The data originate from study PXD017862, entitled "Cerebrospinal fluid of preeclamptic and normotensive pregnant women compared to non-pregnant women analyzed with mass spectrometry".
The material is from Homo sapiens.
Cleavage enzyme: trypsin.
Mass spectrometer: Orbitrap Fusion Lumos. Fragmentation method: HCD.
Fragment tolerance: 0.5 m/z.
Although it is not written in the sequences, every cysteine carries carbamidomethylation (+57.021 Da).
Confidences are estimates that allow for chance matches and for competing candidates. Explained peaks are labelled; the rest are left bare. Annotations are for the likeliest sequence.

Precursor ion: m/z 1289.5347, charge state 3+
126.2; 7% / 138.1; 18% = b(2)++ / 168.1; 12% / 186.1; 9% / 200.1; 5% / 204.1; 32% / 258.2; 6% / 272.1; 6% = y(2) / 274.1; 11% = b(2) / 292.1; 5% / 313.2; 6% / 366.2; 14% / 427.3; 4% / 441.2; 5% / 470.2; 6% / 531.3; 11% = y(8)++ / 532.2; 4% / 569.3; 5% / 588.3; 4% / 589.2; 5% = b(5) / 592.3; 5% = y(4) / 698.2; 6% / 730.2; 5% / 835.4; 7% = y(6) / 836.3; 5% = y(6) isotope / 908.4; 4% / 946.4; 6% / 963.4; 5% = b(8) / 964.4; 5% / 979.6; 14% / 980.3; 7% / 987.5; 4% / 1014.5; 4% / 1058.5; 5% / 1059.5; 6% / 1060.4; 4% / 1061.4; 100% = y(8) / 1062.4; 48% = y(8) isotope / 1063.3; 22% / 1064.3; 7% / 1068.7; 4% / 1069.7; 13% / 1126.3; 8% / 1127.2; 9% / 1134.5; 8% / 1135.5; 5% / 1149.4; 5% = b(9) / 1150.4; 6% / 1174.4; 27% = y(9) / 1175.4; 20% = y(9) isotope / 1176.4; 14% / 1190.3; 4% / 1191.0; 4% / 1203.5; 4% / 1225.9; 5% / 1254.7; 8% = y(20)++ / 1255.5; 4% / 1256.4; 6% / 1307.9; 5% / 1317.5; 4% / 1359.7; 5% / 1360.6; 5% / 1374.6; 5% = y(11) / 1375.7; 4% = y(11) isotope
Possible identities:
- CLQ[Deamidated]GEVDCWPLPCPDVECEFSILPENECCPR (confidence 80%)
- something unlisted (confidence 20%)
Neutral mass: 3865.582 Da